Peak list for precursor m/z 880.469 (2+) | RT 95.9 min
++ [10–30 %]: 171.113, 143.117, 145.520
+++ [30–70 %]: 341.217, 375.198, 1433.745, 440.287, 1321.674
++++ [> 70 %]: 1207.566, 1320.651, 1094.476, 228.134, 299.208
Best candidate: AVGVILINAQQYDAER [90%]
Modifications: none
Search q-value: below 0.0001
Protein: GYF domain-containing protein (CHLRE_09g396326v5, A0A2K3DEK7)
Protein positions: 601-616
Taxon: Chlamydomonas reinhardtii
Observed mass: 1758.923 Da
Assigned peaks:
- y3 +AER, 375.198
- y9, 1094.476
- y10 +I, 1207.566
- y11 +L, 1320.651
- y12 +I, 1433.745
- b2 +AV, 171.113
- b3 +G, 228.134
- b5 +VI, 440.287
- a2, 143.117
- internal-LIN, 341.217

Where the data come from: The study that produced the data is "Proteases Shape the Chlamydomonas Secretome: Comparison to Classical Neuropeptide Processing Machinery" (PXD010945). Species of origin: Chlamydomonas reinhardtii. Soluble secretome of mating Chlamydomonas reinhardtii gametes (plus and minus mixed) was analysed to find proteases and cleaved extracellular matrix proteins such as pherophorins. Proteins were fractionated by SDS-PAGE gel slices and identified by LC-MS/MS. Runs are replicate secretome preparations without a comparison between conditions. Conditions of this sample: material: soluble secretome of mating gametes; extract: SDS-PAGE gel slice, tryptic digest. For digestion, trypsin was used. Instrument = Orbitrap Fusion.